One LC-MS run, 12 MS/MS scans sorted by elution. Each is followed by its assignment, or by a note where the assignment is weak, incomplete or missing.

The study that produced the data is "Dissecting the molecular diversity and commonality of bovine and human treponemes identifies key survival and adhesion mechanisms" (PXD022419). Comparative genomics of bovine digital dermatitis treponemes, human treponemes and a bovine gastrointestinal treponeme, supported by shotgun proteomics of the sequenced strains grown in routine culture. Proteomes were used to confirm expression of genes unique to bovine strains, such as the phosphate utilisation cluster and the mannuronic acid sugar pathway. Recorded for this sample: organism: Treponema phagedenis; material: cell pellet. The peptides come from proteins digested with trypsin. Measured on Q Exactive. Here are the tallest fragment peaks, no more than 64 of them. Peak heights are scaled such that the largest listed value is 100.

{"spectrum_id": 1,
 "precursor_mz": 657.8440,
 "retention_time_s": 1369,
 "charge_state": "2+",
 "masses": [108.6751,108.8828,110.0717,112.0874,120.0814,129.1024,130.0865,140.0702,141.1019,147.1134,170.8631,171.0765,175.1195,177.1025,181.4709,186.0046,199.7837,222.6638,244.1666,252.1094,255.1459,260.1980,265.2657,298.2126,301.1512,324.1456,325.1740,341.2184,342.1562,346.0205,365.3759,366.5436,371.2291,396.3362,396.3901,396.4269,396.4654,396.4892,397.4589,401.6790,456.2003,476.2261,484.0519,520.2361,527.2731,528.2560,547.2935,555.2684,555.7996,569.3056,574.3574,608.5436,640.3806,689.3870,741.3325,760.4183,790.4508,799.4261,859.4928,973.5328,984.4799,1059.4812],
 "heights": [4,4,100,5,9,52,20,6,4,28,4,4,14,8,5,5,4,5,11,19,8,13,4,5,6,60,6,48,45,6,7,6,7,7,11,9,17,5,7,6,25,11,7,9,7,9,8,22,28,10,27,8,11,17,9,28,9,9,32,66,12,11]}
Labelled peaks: 147.1134 y1 +K | 260.1980 y2 +L | 574.3574 y4 +K(cam)E | 689.3870 y5 +D | 760.4183 y6 +A | 859.4928 y7 +V | 973.5328 y8 +N | 555.7996 y9^2+ +H | 342.1562 b3 +GFH | 456.2003 b4 +N | 555.2684 b5 +V | 741.3325 b7 +AD | 129.1024 y1-H2O | 130.0865 y1-NH3 | 371.2291 y3-H2O | 324.1456 b3-H2O | 177.1025 a2 | 527.2731 a5 | 252.1094 internal-HN | 301.1512 internal-DK(cam) | 110.0717 imm(H) | 120.0814 imm(F)
Top hit: GFHNVADK(cam)ELK - favoured, 75%

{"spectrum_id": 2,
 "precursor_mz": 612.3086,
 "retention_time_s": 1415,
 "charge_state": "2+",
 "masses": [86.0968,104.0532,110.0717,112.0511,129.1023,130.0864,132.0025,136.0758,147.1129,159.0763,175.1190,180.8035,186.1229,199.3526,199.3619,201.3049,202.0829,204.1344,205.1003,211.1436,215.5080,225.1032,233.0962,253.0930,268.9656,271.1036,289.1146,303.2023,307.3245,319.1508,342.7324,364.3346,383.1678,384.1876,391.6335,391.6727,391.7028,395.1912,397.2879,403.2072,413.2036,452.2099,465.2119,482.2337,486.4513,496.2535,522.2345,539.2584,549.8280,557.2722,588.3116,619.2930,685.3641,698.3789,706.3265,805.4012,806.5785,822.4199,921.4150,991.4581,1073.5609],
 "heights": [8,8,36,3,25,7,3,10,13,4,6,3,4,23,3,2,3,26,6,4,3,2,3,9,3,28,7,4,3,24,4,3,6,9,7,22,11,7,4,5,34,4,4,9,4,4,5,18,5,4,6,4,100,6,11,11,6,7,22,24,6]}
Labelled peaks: 147.1129 y1 +K | 204.1344 y2 +G | 303.2023 y3 +V | 588.3116 y6 +GNN | 685.3641 y7 +P | 822.4199 y8 +H | 202.0829 b2 +(carb)-GT | 289.1146 b3 +S | 539.2584 b5 +IH | 921.4150 b9 | 129.1023 y1-H2O | 130.0864 y1-NH3 | 186.1229 y2-H2O | 805.4012 y8-NH3 | 271.1036 b3-H2O | 384.1876 b4-H2O | 452.2099 b9-H2O^2+ | 383.1678 internal-PGNN | 482.2337 internal-PGNNV | 86.0968 imm(L/I) | 110.0717 imm(H)
Top hit: (carb)-GTSIHPGNNVGK - probable, 85%

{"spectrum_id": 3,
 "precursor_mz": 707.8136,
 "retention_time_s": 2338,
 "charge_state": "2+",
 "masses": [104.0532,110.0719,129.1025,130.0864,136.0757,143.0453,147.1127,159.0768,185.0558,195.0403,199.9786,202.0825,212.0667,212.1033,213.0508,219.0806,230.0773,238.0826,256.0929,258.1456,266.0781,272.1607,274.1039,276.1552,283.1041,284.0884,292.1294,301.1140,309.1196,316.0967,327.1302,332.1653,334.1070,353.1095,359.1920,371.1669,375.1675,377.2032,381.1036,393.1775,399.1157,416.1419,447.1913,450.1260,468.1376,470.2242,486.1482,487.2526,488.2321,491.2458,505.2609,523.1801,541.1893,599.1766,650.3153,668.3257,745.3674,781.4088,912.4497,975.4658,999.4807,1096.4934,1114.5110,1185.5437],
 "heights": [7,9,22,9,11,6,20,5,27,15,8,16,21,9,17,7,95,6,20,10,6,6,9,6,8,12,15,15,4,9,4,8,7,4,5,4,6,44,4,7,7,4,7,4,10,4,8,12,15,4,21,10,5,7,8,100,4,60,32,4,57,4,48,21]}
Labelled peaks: 147.1127 y1 +K | 276.1552 y2 +E | 377.2032 y3 +T | 505.2609 y4 +Q | 668.3257 y5 +Y | 781.4088 y6 +I | 912.4497 y7 +M | 999.4807 y8 +S | 1114.5110 y9 +D | 1185.5437 y10 +A | 230.0773 b2 +NN(deam) | 301.1140 b3 +A | 416.1419 b4 +D | 129.1025 y1-H2O | 130.0864 y1-NH3 | 258.1456 y2-H2O | 359.1920 y3-H2O | 487.2526 y4-H2O | 488.2321 y4-NH3 | 650.3153 y5-H2O | 1096.4934 y9-H2O | 212.0667 b2-H2O | 213.0508 b2-NH3 | 283.1041 b3-H2O | 284.0884 b3-NH3 | 399.1157 b4-NH3 | 486.1482 b5-NH3 | 202.0825 a2 | 219.0806 internal-SM | 256.0929 internal-ADS-H2O | 274.1039 internal-ADS | 292.1294 internal-YQ | 316.0967 internal-DSM-H2O | 332.1653 internal-SMI | 334.1070 internal-DSM | 375.1675 internal-YQT-H2O | 393.1775 internal-YQT | 447.1913 internal-DSMI | 104.0532 imm(M) | 136.0757 imm(Y)
Top hit: NN(deam)ADSMIYQTEK - favoured, 65% / N(deam)NADSMIYQTEK - outside chance, 30%
Too few site-determining ions to place the modification firmly.

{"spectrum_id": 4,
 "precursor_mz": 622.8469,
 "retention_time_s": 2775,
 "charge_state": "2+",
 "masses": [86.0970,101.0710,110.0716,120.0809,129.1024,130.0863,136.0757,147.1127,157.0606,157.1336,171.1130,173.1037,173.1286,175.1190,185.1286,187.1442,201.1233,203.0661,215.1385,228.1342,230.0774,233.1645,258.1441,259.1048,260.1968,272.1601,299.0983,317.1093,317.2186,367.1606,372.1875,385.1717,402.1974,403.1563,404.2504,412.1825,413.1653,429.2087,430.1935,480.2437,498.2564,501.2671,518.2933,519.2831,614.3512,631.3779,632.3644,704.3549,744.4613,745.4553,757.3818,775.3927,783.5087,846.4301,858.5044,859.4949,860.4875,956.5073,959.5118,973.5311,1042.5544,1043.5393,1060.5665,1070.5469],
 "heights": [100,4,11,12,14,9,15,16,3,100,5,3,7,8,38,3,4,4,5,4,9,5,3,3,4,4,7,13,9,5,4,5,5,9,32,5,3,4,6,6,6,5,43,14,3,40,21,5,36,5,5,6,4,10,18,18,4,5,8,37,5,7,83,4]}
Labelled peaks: 147.1127 y1 +K | 260.1968 y2 +L | 317.2186 y3 +G | 404.2504 y4 +S | 518.2933 y5 +N | 631.3779 y6 +I | 744.4613 y7 +L | 859.4949 y8 +N(deam) | 973.5311 y9 +N | 1060.5665 y10 +S | 185.1286 b2 +AL | 272.1601 b3 +S | 129.1024 y1-H2O | 130.0863 y1-NH3 | 501.2671 y5-NH3 | 614.3512 y6-NH3 | 956.5073 y9-NH3 | 1042.5544 y10-H2O | 1043.5393 y10-NH3 | 157.1336 a2 | 171.1130 internal-GL | 173.1286 internal-LS-CO | 201.1233 internal-LS | 228.1342 internal-IN | 230.0774 internal-NN(deam) | 258.1441 internal-SGL | 259.1048 internal-NSG | 299.0983 internal-SNN(deam)-H2O | 317.1093 internal-SNN(deam) | 372.1875 internal-INSG | 430.1935 internal-LSNN(deam) | 86.0970 imm(L/I)
Top hit: ALSNN(deam)LINSGLK - favoured, 65% / ALSN(deam)NLINSGLK - outside chance, 35%
Too few site-determining ions to place the modification firmly.

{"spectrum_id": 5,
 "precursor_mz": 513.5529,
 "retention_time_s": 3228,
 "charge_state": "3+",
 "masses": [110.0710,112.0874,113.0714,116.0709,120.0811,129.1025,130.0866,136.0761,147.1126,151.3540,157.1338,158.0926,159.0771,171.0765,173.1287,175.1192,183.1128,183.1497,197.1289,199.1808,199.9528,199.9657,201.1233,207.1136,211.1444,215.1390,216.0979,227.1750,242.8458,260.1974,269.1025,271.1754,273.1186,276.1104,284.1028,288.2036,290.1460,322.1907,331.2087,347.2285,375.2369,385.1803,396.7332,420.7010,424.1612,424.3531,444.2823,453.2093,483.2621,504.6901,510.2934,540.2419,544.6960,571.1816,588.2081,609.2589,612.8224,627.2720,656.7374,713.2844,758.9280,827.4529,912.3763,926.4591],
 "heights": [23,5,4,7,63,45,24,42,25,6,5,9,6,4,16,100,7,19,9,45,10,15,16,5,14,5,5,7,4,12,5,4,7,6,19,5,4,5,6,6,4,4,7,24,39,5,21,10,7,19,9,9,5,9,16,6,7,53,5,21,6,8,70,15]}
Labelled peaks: 175.1192 y1 +R | 290.1460 y2 +D | 453.2093 y3 +Y | 540.2419 y4 +S | 627.2720 y5 +S | 656.7374 y11^2+ | 713.2844 y12^2+ +L | 227.1750 b2 +LL | 912.3763 b8 | 158.0926 y1-NH3 | 273.1186 y2-NH3 | 609.2589 y5-H2O | 199.1808 a2 | 112.0874 imm(R-NH3) | 120.0811 imm(F) | 136.0761 imm(Y)
Top hit: LLNGDVFDSSYDR plus a calcium ion in place of two protons (+37.947 Da), site not determined - probable, 90%

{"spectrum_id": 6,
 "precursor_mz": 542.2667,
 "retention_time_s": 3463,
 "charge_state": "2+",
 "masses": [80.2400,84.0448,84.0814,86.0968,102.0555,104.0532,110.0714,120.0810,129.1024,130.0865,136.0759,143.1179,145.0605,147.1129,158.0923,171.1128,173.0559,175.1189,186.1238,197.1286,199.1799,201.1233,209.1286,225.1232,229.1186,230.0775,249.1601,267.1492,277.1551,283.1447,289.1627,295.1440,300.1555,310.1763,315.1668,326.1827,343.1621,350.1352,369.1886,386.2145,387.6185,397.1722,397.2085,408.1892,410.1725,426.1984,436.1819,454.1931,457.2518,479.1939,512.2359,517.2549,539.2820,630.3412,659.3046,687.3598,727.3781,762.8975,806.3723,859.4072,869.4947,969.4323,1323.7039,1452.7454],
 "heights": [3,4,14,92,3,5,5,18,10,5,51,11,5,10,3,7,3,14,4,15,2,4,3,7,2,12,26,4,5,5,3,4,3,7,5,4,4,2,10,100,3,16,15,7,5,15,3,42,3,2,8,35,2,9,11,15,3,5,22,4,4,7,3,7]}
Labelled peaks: 147.1129 y1 +K | 310.1763 y2 +Y | 397.2085 y3 +S | 512.2359 y4 +D | 659.3046 y5 +F | 806.3723 y6 +F | 969.4323 y7 +Y | 277.1551 b2 +IY | 129.1024 y1-H2O | 130.0865 y1-NH3 | 249.1601 a2 | 350.1352 internal-FDS | 410.1725 internal-FFD | 84.0814 imm(K-NH3) | 86.0968 imm(L/I) | 120.0810 imm(F) | 136.0759 imm(Y)
Top hit: IYFFDSYK as its M+1 isotope - secure, 99%

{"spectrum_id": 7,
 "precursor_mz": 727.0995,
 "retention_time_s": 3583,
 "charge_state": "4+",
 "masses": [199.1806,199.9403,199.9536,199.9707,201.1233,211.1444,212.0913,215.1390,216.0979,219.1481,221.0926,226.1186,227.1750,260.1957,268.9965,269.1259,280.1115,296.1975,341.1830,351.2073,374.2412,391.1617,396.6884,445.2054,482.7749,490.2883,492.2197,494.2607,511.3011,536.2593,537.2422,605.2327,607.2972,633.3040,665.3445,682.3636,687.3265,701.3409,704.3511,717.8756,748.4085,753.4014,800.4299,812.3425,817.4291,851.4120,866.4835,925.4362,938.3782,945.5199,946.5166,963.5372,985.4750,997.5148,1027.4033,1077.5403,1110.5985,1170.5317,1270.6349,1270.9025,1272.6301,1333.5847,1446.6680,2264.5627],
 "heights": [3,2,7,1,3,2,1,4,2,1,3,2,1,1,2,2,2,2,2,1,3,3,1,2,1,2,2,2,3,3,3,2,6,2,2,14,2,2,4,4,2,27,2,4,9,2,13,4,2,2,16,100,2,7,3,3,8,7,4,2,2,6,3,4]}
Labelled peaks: 260.1957 y2 +IK | 374.2412 y3 +N | 511.3011 y4 +H | 682.3636 y6 +GN | 753.4014 y7 +A | 866.4835 y8 +L | 963.5372 y9 +P | 1110.5985 y10 +F | 1270.6349 y11 +C(cam) | 946.5166 y9-NH3 | 211.1444 internal-PL | 215.1390 internal-TI | 221.0926 internal-YG
Top hit: GMYGSTIFYKDEEIC(cam)FPLAGNHNIK as its M+1 isotope - probable, 90%

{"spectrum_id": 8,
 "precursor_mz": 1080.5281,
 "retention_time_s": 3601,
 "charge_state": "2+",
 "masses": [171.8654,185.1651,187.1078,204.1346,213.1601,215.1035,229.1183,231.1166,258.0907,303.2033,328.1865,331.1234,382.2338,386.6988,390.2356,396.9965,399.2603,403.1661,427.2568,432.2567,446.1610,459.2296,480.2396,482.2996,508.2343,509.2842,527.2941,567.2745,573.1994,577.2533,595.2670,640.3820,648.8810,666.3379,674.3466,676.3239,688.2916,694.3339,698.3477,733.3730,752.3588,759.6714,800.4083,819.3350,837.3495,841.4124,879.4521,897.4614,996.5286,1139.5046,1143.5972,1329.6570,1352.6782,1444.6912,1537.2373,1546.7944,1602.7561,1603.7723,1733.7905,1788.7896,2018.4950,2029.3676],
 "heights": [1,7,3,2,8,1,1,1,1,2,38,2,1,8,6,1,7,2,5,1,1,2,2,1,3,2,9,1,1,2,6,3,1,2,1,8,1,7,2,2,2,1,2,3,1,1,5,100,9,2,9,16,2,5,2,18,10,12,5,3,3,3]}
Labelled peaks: 204.1346 y2 +GK | 303.2033 y3 +V | 390.2356 y4 +S | 527.2941 y5 +H | 640.3820 y6 +L | 800.4083 y7 +C(cam) | 897.4614 y8 +P | 996.5286 y9 +V | 1143.5972 y10 +F | 1329.6570 y12 +GE | 1444.6912 y13 +D | 1602.7561 y15 +GT | 1733.7905 y16 +M | 213.1601 b2 +VL | 328.1865 b3 +D | 427.2568 b4 +V | 187.1078 y2-NH3 | 509.2842 y5-H2O | 879.4521 y8-H2O | 698.3477 b7-H2O | 185.1651 a2 | 399.2603 a4 | 215.1035 internal-DV | 229.1183 internal-LD | 231.1166 internal-VM | 258.0907 internal-PC(cam) | 331.1234 internal-GTDG | 403.1661 internal-DVMG | 459.2296 internal-LDVM | 508.2343 internal-PC(cam)LH | 595.2670 internal-PC(cam)LHS | 694.3339 internal-PC(cam)LHSV | 1603.7723 y15 M+1
Top hit: VLDVMGTDGEFVPC(cam)LHSVGK - secure, 99%

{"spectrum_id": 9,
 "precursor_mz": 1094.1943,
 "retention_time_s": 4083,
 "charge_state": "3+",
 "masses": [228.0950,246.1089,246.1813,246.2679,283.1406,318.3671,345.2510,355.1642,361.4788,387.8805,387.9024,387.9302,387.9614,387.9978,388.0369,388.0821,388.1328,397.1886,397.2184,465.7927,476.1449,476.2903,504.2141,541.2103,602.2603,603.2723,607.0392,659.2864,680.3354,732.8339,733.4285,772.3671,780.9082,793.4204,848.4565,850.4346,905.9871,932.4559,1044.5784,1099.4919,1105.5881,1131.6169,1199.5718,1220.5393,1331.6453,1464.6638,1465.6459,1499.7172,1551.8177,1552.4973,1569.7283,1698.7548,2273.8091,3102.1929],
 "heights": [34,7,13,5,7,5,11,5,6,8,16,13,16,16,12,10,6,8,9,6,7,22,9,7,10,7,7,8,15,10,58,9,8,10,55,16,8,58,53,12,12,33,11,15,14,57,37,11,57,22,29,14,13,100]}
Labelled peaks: 246.1813 y2 +VK | 345.2510 y3 +V | 476.2903 y4 +M | 733.4285 y7 +GSI | 848.4565 y8 +N(deam) | 1044.5784 y10 +PV | 1131.6169 y11 +S | 246.1089 b3 +GTS | 228.0950 b3-H2O | 602.2603 b7-H2O | 659.2864 b8-H2O | 772.3671 b9-H2O
Top hit: GTSMTAAGIADGSHVLLEYC(cam)NSPVN(deam)GSIMVVK as its M+1 isotope - probable, 90%

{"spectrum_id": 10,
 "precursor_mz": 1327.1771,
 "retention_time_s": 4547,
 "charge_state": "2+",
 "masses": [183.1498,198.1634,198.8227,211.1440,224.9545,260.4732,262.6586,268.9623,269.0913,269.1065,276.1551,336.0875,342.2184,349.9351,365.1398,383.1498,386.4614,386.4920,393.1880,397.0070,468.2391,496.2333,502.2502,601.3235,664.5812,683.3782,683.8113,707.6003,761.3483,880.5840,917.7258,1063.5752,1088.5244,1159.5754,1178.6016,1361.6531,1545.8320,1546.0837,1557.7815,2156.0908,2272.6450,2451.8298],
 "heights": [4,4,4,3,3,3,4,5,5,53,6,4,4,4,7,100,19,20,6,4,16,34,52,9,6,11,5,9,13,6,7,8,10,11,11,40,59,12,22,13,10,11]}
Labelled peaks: 276.1551 y2 +EK | 502.2502 y4 +PE | 601.3235 y5 +V | 1361.6531 y12 | 269.1065 b2 +MH | 383.1498 b3 +N | 496.2333 b4 +I | 1063.5752 b9 | 1178.6016 b10 +D | 365.1398 b3-H2O | 468.2391 a4 | 183.1498 internal-IP-CO | 211.1440 internal-IP | 683.3782 internal-PLIMID
Top hit: MHNIPLIMIDIPFSNTVDVPEEK as its M+1 isotope - probable, 90%

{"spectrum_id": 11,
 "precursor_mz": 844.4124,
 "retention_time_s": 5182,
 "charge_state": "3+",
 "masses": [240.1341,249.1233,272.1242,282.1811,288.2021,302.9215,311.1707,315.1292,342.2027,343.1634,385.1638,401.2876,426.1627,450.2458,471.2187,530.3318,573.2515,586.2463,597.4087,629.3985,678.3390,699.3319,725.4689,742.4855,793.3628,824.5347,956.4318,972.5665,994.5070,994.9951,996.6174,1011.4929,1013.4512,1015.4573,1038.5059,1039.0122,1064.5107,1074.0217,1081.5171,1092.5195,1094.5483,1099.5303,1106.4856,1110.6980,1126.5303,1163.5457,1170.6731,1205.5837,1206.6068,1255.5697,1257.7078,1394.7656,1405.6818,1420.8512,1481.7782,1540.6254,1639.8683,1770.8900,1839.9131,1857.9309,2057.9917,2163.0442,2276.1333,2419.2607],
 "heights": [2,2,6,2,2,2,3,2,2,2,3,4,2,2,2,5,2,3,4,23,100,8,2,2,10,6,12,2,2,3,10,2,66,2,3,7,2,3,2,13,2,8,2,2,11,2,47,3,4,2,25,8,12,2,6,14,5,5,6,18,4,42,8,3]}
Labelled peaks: 450.2458 y4 | 678.3390 y6 +PM | 793.3628 y7 +D | 956.4318 y8 +Y | 1013.4512 y9 +G | 1126.5303 y10 +I | 1255.5697 y11 +E | 1092.5195 b10 | 1405.6818 b13 +LAE | 282.1811 b3-H2O
Top hit: LSVSDEAKDFLAEIGYDPMFGAR - probable, 90%

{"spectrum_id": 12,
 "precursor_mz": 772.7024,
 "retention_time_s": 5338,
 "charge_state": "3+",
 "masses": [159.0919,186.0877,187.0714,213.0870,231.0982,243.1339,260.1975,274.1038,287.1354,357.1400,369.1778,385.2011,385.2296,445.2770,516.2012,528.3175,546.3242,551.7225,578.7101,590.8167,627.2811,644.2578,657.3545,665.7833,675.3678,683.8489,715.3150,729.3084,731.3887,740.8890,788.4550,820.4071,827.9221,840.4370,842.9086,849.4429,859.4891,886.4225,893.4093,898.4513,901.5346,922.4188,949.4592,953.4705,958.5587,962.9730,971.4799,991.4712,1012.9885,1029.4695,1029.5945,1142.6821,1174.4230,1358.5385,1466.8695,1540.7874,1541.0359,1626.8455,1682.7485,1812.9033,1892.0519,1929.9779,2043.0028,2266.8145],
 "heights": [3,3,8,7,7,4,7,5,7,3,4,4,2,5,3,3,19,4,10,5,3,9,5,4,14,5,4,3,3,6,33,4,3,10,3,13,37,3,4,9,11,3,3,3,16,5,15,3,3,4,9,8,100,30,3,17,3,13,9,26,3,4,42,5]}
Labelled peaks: 260.1975 y2 +IK | 445.2770 y4 +GQ | 546.3242 y5 +T | 675.3678 y6 +E | 788.4550 y7 +L | 859.4891 y8 +A | 958.5587 y9 +V | 1029.5945 y10 +A | 1142.6821 y11 +L | 683.8489 y13^2+ +AD(ca) | 1626.8455 y15 +FI | 849.4429 y16^2+ +A | 1812.9033 y17 +D | 971.4799 y18^2+ +E | 2043.0028 y19 +T | 274.1038 b3 +SGE | 1174.4230 b11 | 1358.5385 b13 +LA | 528.3175 y5-H2O | 657.3545 y6-H2O | 731.3887 y14-H2O^2+ | 840.4370 y16-H2O^2+ | 898.4513 y17-NH3^2+ | 962.9730 y18-NH3^2+ | 1012.9885 y19-H2O^2+ | 357.1400 b4-H2O | 186.0877 internal-GQ | 187.0714 internal-GE | 213.0870 internal-ET-H2O | 231.0982 internal-ET | 243.1339 internal-LE | 287.1354 internal-TGQ
Top hit: SGETEDAFIADLAVALETGQIK plus a calcium ion in place of two protons (+37.947 Da), site not determined - probable, 90%